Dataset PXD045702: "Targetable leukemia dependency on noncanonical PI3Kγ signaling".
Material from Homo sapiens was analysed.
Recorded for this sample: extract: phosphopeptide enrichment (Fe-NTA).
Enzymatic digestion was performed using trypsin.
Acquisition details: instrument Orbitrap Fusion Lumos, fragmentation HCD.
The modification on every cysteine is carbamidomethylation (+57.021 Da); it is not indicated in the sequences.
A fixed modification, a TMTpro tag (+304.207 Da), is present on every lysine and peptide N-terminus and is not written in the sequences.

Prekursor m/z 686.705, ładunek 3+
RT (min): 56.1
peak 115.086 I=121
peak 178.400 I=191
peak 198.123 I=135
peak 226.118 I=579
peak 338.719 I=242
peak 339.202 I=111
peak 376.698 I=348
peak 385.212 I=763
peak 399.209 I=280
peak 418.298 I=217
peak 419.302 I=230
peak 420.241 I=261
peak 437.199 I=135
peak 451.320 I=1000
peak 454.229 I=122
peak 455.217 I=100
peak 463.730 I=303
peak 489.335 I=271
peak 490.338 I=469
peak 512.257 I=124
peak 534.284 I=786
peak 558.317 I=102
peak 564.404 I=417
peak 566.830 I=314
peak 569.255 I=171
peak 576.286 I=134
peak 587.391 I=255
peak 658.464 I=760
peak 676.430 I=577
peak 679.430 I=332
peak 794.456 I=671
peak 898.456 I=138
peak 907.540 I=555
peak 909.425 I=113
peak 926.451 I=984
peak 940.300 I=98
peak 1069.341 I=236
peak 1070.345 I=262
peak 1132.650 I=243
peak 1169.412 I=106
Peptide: DNPS(-18.01)PEPQLDDIK
Certainty: fairly high, 85%
Alternatives: something unlisted [very low, 15%]
Share of listed intensity explained: 53% | Backbone bonds with an ion: 8 of 12 | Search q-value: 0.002 | Protein: ELL-associated factor 1 (EAF1, Q96JC9) | Protein's organism: Homo sapiens | Measured neutral mass: 2057.093 Da
Annotated peaks: 198.123 int(PQ-CO), 226.118 int(PQ), 339.202 int(PQL), 420.241 b(1), 451.320 y(1), 454.229 int(PQLD), 534.284 b(2), 558.317 y(7)-NH3²⁺, 564.404 y(2), 566.830 y(7)²⁺, 569.255 int(PQLDD), 679.430 y(3), 794.456 y(4), 898.456 a(6), 907.540 y(5), 909.425 b(6)-NH3, 926.451 b(6), 1132.650 y(7)